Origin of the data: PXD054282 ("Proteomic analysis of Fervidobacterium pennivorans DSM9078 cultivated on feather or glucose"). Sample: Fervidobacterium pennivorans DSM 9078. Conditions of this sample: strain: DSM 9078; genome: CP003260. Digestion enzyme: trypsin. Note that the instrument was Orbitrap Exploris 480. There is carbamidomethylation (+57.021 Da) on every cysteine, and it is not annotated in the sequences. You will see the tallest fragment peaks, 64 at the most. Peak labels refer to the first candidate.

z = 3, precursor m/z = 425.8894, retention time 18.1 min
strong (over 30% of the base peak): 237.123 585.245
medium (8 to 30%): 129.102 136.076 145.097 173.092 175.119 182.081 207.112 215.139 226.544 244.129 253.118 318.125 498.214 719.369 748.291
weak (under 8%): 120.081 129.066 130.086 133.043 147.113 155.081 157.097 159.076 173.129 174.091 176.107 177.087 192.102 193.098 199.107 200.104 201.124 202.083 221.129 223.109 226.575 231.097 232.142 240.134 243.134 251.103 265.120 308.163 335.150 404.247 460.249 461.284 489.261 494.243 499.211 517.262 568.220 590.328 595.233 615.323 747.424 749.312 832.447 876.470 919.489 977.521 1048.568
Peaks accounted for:
ion	m/z
y1+	175.119
a2+	215.139
y2+	232.142
b2+	243.134
y8++	460.249
y4+	461.284
y9++	517.262
y5+	590.328
y6+	719.369
y7+	832.447
y8+	919.489
Leading candidate: LENSLEETKGR
Est. probability: 90%
Mods: none
Precursor error: -0.2 ppm
Intensity explained: 10%
Bond coverage: 8 of 10
Measured neutral mass: 1274.646 Da
Residues the ladder does not order: L1-E2, T8-K9